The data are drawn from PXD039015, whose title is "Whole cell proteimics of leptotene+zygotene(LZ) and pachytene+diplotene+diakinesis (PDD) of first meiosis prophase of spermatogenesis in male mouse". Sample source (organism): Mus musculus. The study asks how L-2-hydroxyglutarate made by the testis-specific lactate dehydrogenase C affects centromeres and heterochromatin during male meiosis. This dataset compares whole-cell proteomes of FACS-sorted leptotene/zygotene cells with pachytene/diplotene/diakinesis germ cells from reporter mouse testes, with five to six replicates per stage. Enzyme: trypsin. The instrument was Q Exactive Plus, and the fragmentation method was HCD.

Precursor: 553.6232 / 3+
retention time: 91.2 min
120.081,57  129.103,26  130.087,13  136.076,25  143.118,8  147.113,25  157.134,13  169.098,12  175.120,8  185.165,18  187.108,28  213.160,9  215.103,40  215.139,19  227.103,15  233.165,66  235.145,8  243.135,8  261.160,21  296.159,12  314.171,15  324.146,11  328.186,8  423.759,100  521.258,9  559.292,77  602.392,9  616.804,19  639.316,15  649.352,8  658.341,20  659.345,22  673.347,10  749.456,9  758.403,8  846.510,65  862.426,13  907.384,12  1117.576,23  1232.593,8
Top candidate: VDVLDPEELKSESAK
Confidence: 99%
Mods: none
Theoretical neutral mass: 1657.8410 Da
Mass error: +4.0 ppm
Share of listed intensity explained: 36%
Backbone bonds with an ion: 7 of 14
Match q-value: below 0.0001
Species: Mus musculus
Peak identities: 147.113 -> y1 | 521.258 -> y5 | 649.352 -> y6 | 1117.576 -> y10 | 559.292 -> y10++ | 1232.593 -> y11 | 616.804 -> y11++ | 673.347 -> y12++ | 215.103 -> b2 | 314.171 -> b3 | 129.103 -> y1-H2O | 130.087 -> y1-NH3 | 296.159 -> b3-H2O | 187.108 -> a2 | 328.186 -> int. DVL